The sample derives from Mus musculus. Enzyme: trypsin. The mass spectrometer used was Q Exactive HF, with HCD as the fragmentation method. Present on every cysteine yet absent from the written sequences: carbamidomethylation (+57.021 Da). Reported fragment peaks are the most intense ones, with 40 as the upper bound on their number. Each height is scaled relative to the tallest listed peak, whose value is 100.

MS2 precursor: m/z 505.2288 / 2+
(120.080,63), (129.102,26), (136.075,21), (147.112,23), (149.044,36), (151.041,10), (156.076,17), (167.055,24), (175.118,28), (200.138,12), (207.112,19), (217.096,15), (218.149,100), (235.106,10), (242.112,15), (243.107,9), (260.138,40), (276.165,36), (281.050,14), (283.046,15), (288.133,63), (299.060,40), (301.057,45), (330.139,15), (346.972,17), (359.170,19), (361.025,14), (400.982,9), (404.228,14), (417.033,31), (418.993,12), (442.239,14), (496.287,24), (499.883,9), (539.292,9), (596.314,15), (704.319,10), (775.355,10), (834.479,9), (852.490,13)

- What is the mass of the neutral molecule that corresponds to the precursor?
  1008.443 Da, calculated as (m/z − 1.00728) × 2.

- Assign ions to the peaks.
  156.076 y1, 243.107 y2, 330.139 y3, 704.319 y7, 775.355 y8, 235.106 b2, 217.096 b2-H2O, 288.133 b3-H2O, 207.112 a2, 120.080 imm F

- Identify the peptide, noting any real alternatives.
  - FSASSTVSSH: 99%

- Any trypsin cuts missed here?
  Missed sites: 0.